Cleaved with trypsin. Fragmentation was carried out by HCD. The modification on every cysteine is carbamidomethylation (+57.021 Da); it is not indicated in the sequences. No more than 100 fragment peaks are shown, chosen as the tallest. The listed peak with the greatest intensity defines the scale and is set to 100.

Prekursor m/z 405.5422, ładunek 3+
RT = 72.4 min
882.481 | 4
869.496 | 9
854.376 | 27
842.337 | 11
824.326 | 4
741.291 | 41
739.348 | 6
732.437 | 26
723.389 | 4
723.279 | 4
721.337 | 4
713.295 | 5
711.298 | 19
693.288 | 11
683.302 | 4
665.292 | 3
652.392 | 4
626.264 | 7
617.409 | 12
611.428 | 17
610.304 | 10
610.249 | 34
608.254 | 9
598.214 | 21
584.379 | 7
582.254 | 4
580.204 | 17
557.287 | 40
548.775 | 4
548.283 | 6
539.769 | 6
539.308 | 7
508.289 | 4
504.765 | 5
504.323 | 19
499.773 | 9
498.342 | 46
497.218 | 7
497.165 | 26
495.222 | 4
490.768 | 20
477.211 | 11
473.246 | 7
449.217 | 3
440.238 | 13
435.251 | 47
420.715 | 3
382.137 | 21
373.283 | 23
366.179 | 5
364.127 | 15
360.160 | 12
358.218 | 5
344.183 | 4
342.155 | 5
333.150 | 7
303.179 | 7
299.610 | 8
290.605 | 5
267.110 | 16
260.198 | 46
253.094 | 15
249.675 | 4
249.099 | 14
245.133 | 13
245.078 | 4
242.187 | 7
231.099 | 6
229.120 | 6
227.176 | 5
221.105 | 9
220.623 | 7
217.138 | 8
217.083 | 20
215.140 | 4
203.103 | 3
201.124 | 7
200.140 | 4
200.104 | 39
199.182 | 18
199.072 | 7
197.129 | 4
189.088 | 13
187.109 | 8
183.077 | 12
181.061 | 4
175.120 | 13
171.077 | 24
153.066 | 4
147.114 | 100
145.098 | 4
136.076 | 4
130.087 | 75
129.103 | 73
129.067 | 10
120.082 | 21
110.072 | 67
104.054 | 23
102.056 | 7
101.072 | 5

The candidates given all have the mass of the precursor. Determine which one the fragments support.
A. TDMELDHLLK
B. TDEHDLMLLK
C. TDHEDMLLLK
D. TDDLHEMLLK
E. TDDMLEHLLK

Result: B, TDEHDLMLLK. Tally of matched b and y ions: 7 for A, 15 for B, 11 for C, 10 for D and 7 for E.

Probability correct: 99%
Fragment assignments: imm. E at 102.056 | imm. M at 104.054 | imm. H at 110.072 | y1-H2O at 129.103 | y1-NH3 at 130.087 | y1 at 147.114 | a2 at 189.088 | b2-H2O at 199.072 | internal LL-CO at 199.182 | internal DL-CO at 201.124 | b2 at 217.083 | internal LM-CO at 217.138 | internal LL at 227.176 | internal DL at 229.120 | y2-H2O at 242.187 | internal DE at 245.078 | internal LM at 245.133 | internal EH-H2O at 249.099 | internal HD at 253.094 | y2 at 260.198 | internal EH at 267.110 | b5-H2O²⁺ at 290.605 | b5²⁺ at 299.610 | internal LML at 358.218 | internal DLM at 360.160 | internal DEH-H2O at 364.127 | internal HDL at 366.179 | y3 at 373.283 | internal DEH at 382.137 | y7²⁺ at 435.251 | internal DLML at 473.246 | y8-H2O²⁺ at 490.768 | internal EHDL at 495.222 | internal DEHD at 497.165 | internal HDLM at 497.218 | y8²⁺ at 499.773 | y4 at 504.323 | y9-H2O²⁺ at 548.283 | y9-NH3²⁺ at 548.775 | y9²⁺ at 557.287 | b5-H2O at 580.204 | b5 at 598.214 | y5 at 617.409 | a6 at 683.302 | b6-H2O at 693.288 | b6 at 711.298 | y6 at 732.437 | b7-H2O at 824.326 | b7 at 842.337 | y7 at 869.496